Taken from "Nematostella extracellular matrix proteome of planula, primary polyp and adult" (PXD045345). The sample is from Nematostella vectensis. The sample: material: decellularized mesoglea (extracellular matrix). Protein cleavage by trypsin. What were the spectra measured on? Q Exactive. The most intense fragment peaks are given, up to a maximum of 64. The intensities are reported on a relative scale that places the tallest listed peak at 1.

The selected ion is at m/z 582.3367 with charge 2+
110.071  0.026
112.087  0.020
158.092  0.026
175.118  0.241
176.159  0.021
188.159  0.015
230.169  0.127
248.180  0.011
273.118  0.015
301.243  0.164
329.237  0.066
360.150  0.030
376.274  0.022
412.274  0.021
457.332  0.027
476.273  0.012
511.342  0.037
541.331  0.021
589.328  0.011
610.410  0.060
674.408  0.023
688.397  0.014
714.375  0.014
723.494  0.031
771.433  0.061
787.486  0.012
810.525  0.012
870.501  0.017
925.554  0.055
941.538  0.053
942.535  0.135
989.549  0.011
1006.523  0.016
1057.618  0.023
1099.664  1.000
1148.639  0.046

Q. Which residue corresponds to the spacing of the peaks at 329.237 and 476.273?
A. The match is methionine (M) with oxidation: gap 147.036, residue mass 147.035.

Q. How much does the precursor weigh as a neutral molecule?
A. The m/z less the proton mass (1.00728), all multiplied by 2, is 1162.659 Da.

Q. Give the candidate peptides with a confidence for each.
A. (tmt)-VM(ox)VVISDR, probability 0.99

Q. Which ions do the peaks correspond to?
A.
175.12 → y1
301.24 → a1
230.17 → intact tag
329.24 → b1
771.43 → y7-CH4SO
610.41 → b4-CH4SO
925.55 → b7-CH4SO
511.34 → b3-CH4SO
723.49 → b5-CH4SO
360.15 → y3-NH3
158.09 → y1-NH3
674.41 → b4
412.27 → b2-CH4SO
112.09 → imm R-NH3
273.12 → y2-NH3
688.40 → y6
787.49 → b5
810.53 → b6-CH4SO
476.27 → b2
589.33 → y5
989.55 → b7

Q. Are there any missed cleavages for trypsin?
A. None were missed.

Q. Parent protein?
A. VWFA domain-containing protein (NEMVEDRAFT_v1g207953, A7S7E3), residues 6017 to 6024.

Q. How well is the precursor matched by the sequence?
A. The calculated m/z equals 582.3364; accordingly, the error equals +0.5 ppm.

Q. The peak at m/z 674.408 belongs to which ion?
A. At m/z 674.408 the ion is b4, which denotes the first 4 residues (VMVV), charge 1+.